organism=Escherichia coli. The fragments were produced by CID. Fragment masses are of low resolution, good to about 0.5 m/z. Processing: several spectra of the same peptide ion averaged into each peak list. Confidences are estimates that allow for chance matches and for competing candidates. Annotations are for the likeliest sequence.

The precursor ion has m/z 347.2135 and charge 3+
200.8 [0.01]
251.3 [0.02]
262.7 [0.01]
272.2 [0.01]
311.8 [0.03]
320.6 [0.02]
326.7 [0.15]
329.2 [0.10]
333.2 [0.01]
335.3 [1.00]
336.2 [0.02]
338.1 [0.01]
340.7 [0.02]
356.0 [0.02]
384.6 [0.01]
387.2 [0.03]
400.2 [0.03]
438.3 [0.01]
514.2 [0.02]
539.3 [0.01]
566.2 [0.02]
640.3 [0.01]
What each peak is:
311.8  b6-H2O++
320.6  b6++
329.2  y3+
400.2  y4+
539.3  b5+
Top candidate: KPLVTTAGPR (prob. 0.90)
Formula: C46H82N14O13; Theoretical neutral mass: 1038.6186 Da; Protein match: Uncharacterized lipoprotein YdcL (ydcL, P64451); Residues: 109-118; Protein's organism: Escherichia coli; Order not shown by the fragments: K1-T5, G8-R10